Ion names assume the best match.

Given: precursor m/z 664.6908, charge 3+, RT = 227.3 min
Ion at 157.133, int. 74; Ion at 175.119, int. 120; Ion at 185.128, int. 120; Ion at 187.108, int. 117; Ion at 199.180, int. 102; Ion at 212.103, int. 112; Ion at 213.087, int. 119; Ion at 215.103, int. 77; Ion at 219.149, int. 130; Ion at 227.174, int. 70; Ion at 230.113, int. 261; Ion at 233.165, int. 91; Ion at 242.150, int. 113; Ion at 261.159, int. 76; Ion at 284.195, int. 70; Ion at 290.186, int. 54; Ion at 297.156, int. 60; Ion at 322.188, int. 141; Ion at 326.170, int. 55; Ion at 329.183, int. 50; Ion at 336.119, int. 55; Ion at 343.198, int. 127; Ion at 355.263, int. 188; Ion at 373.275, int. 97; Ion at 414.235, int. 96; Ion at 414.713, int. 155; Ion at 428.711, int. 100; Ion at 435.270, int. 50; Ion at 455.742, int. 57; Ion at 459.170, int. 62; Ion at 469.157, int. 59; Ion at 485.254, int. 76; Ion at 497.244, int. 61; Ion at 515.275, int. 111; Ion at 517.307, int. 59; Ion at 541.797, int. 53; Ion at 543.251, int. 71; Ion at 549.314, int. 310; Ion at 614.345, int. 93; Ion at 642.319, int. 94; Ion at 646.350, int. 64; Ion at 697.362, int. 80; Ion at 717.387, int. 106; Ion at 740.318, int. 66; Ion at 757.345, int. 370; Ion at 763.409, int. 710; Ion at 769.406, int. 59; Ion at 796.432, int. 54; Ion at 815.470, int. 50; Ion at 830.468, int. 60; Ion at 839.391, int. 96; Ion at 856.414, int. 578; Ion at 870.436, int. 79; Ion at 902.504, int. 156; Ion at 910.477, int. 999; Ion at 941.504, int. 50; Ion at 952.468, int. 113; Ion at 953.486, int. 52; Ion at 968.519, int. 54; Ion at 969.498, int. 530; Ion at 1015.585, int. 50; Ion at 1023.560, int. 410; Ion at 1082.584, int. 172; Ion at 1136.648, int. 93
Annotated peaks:
175.119	y1 +R
322.188	y2 +F
435.270	y3 +I
549.314	y4 +N
763.409	y6 +VD
910.477	y7 +F
455.742	y7(2+)
1023.560	y8 +L
1136.648	y9 +L
215.103	b2 +DV
642.319	b5 +NK(cam)Q
757.345	b6 +D
856.414	b7 +V
428.711	b7(2+)
969.498	b8 +L
485.254	b8(2+)
1082.584	b9 +L
541.797	b9(2+)
740.318	b6-NH3
839.391	b7-NH3
952.468	b8-NH3
187.108	a2
941.504	a8
199.180	int. LL-CO
227.174	int. LL
233.165	int. LF-CO
261.159	int. LF
543.251	int. NK(cam)QD
Ranking:
1. DVNK(cam)QDVLLFVDNIFR | low, 60%
2. (cam)-DVNKQDVLLFVDNIFR | very low, 5%
Too few site-determining ions to place the modification firmly.
Observed mass: 1991.051 Da

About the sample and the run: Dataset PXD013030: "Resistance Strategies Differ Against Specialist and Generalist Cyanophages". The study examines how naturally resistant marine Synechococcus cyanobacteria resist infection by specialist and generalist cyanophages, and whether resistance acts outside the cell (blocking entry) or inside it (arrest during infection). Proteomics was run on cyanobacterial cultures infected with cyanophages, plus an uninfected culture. Sample details: organism: Synechococcus; treatment: cyanophage infection. The peptides come from proteins digested with trypsin. The spectra come from Q Exactive, and fragmentation was by HCD.